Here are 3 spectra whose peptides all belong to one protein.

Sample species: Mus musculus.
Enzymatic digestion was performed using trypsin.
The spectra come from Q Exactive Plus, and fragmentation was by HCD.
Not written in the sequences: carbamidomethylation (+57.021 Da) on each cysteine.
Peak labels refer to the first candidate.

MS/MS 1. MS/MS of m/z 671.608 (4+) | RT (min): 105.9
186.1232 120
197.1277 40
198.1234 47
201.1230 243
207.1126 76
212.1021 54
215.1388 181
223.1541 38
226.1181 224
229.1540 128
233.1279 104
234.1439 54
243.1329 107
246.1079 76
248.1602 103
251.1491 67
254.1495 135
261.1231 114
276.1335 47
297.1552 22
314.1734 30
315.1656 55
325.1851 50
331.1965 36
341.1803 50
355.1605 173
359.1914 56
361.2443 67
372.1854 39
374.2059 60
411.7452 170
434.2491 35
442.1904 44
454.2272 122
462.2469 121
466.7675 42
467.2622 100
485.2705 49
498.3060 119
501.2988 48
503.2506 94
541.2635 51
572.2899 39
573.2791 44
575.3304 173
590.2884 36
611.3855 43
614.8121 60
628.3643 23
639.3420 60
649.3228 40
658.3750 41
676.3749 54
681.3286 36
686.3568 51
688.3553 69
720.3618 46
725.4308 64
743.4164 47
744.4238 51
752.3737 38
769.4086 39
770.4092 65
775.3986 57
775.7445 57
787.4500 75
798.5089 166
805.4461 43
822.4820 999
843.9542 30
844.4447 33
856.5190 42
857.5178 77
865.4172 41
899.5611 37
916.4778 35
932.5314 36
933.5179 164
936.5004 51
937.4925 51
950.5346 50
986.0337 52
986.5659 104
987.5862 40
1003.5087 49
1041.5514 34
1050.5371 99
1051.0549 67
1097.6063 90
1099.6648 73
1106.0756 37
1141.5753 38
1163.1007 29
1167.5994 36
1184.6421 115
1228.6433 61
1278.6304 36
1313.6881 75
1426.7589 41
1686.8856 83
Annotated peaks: 186.1232 (internal GK) | 197.1277 (internal IT-H2O) | 198.1234 (internal PQ-CO) | 201.1230 (b2) | 212.1021 (internal PN) | 215.1388 (internal IT) | 223.1541 (internal LH-CO) | 226.1181 (internal PQ) | 233.1279 (internal PY-CO) | 243.1329 (internal LE) | 246.1079 (internal SAS) | 248.1602 (y2) | 251.1491 (internal LH) | 254.1495 (b3-H2O) | 261.1231 (internal PY) | 276.1335 (internal FQ) | 325.1851 (internal PNL) | 331.1965 (a4) | 341.1803 (b4-H2O) | 355.1605 (internal PQE) | 359.1914 (b4) | 361.2443 (y3) | 374.2059 (internal PYL) | 411.7452 (y7(2+)) | 442.1904 (internal SPQE) | 454.2272 (internal PQEV) | 462.2469 (internal PNLH) | 466.7675 (y8-H2O(2+)) | 467.2622 (y8-NH3(2+)) | 498.3060 (y4) | 503.2506 (internal PYLE) | 575.3304 (internal PNLHI) | 611.3855 (y5) | 639.3420 (internal PQEVGK) | 676.3749 (internal PNLHIT) | 725.4308 (y6) | 775.7445 (y20(3+)) | 805.4461 (y7-NH3) | 822.4820 (y7) | 843.9542 (y14(2+)) | 932.5314 (y8-H2O) | 933.5179 (y8-NH3) | 936.5004 (y16(2+)) | 950.5346 (y8) | 986.0337 (y17(2+)) | 1041.5514 (y18-H2O(2+)) | 1097.6063 (y9) | 1106.0756 (y19-NH3(2+)) | 1163.1007 (y20(2+)) | 1167.5994 (y10-NH3) | 1184.6421 (y10) | 1313.6881 (y11) | 1426.7589 (y12) | 1686.8856 (y14)
Candidate: LSASPQEVGKPYLESFQPNLHITK
ID confidence: 99%
Other contenders: nothing close

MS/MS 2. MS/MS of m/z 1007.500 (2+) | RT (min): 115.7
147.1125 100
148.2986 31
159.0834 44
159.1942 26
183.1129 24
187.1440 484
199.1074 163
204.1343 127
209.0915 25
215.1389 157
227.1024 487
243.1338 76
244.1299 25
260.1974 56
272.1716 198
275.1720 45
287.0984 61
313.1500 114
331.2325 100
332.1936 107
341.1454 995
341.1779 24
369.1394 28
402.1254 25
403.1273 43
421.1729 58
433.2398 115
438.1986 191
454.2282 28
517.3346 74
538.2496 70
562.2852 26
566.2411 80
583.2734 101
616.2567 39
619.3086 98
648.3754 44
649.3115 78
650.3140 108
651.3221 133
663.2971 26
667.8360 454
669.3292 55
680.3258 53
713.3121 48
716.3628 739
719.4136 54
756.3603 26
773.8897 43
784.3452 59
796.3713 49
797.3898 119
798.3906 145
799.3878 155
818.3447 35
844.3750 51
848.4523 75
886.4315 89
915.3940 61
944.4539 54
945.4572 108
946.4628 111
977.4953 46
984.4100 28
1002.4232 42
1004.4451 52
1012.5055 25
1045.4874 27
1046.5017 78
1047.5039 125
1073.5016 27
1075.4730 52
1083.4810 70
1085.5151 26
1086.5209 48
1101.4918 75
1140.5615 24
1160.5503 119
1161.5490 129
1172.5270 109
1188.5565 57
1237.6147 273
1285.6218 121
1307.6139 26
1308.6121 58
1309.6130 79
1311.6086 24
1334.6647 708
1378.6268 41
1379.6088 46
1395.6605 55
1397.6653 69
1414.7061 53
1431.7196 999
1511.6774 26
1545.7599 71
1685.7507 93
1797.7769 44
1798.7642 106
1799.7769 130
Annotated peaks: 147.1125 (y1) | 215.1389 (a2) | 243.1338 (b2) | 260.1974 (y2) | 331.2325 (y3) | 341.1454 (internal PEN) | 438.1986 (internal PENP) | 517.3346 (y5) | 566.2411 (b5-NH3) | 583.2734 (b5) | 616.2567 (internal PPYEE) | 619.3086 (y11(2+)) | 648.3754 (y6) | 663.2971 (b6-NH3) | 667.8360 (y12(2+)) | 680.3258 (b6) | 713.3121 (internal PPPYEE) | 716.3628 (y13(2+)) | 719.4136 (y7) | 848.4523 (y8) | 886.4315 (y16(2+)) | 977.4953 (y9) | 1140.5615 (y10) | 1237.6147 (y11) | 1334.6647 (y12) | 1431.7196 (y13) | 1545.7599 (y14)
Candidate: LEPENPPPYEEAMSVALK
ID confidence: 99%
Other contenders: nothing close

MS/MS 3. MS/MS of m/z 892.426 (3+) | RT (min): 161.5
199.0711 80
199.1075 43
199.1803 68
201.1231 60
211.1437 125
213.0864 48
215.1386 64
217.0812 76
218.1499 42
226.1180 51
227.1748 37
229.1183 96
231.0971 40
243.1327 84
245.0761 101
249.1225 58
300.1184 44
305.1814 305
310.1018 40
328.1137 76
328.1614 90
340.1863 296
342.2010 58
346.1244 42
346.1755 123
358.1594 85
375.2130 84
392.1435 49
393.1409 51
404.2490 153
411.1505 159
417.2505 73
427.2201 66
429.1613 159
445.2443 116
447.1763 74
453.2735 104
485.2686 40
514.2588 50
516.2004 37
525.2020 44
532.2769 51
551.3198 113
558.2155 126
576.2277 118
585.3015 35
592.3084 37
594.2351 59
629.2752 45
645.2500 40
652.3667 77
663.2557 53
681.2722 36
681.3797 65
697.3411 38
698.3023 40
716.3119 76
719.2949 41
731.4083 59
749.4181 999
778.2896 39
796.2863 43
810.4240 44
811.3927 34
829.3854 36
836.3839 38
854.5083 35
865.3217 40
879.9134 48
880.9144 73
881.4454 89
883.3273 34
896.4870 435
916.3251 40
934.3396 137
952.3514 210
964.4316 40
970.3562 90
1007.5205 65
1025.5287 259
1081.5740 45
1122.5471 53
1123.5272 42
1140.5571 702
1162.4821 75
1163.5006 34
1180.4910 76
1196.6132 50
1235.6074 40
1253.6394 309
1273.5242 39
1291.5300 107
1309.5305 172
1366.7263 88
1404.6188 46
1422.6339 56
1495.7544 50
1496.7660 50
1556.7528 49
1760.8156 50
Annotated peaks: 199.0711 (b2-H2O) | 199.1075 (internal PT) | 199.1803 (internal II-CO) | 201.1231 (y2-NH3) | 211.1437 (internal PI) | 213.0864 (internal ET-H2O) | 215.1386 (internal IE-CO) | 217.0812 (b2) | 218.1499 (y2) | 227.1748 (internal II) | 229.1183 (internal ID) | 231.0971 (internal ET) | 243.1327 (internal IE) | 245.0761 (internal DE) | 249.1225 (internal TF) | 305.1814 (y3) | 328.1137 (b3-H2O) | 340.1863 (internal PIE) | 342.2010 (internal IID) | 346.1244 (b3) | 346.1755 (internal FPT) | 358.1594 (internal IDE) | 375.2130 (y7(2+)) | 392.1435 (internal DEF) | 404.2490 (y4) | 427.2201 (internal SPIE) | 429.1613 (b4-H2O) | 445.2443 (internal PTFV) | 447.1763 (b4) | 453.2735 (internal PIEI) | 532.2769 (internal PTFVS) | 551.3198 (y5) | 576.2277 (b5-H2O) | 594.2351 (b5) | 652.3667 (y6) | 663.2557 (b6-H2O) | 681.2722 (b6) | 681.3797 (internal PIEIID) | 731.4083 (y7-H2O) | 749.4181 (y7) | 778.2896 (b7-H2O) | 865.3217 (b8-H2O) | 883.3273 (b8) | 896.4870 (y8) | 952.3514 (b9-H2O) | 970.3562 (b9) | 1007.5205 (y9-H2O) | 1025.5287 (y9) | 1122.5471 (y10-H2O) | 1123.5272 (y10-NH3) | 1140.5571 (y10) | 1162.4821 (b11-H2O) | 1180.4910 (b11) | 1253.6394 (y11) | 1291.5300 (b12-H2O) | 1309.5305 (b12) | 1366.7263 (y12) | 1404.6188 (b13-H2O) | 1422.6339 (b13) | 1495.7544 (y13) | 1496.7660 (y13+i)
Candidate: ESETFSDSSPIEIIDEFPTFVSAK
ID confidence: 99%
Other contenders: nothing close

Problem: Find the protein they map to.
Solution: Reticulon-4 (Rtn4, Q99P72).

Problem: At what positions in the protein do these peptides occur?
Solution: LEPENPPPYEEAMSVALK (630-647), LSASPQEVGKPYLESFQPNLHITK (765-788), ESETFSDSSPIEIIDEFPTFVSAK (831-854).

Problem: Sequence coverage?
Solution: Sequence coverage is 6% (66 of 1162 residues).